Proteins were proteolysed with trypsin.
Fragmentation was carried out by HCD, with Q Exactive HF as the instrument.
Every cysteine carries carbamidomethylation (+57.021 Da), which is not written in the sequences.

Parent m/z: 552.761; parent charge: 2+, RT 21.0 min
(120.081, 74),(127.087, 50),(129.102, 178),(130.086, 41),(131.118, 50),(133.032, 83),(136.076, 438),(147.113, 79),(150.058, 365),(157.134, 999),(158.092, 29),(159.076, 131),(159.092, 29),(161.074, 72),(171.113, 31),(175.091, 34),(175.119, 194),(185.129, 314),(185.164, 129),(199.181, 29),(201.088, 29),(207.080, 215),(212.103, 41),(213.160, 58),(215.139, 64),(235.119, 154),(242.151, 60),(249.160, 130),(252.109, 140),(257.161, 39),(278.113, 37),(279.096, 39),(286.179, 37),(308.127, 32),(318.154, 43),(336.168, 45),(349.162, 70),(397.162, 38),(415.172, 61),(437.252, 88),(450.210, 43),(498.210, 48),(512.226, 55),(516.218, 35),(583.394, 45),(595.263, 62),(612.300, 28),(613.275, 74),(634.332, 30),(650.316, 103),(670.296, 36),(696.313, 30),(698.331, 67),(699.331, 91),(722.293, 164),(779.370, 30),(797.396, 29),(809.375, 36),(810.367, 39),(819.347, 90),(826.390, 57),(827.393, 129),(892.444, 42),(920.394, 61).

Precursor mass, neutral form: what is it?
Mass (neutral) 1103.507 Da, computed as (m/z − 1.00728) × 2.

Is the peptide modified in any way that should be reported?
No modification to report.

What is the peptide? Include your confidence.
{"AITPHNYTGM": "99%"}

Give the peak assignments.
136.08 immonium Y; 150.06 y1; 157.13 a2; 159.08 int. TG; 185.13 b2; 207.08 y2; 215.14 int. IT; 235.12 int. PH; 252.11 int. HN; 278.11 int. NY; 286.18 b3; 308.13 y3; 318.15 int. TPH-H2O; 336.17 int. TPH; 349.16 int. PHN; 415.17 int. HNY; 450.21 int. TPHN; 512.23 int. PHNY; 516.22 int. HNYT; 613.28 int. PHNYT; 634.33 b6; 670.30 int. PHNYTG; 722.29 y6; 797.40 b7; 819.35 y7; 920.39 y8

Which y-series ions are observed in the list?
y1, y2, y3, y6, y7 and y8.

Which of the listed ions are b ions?
b2, b3, b6 and b7.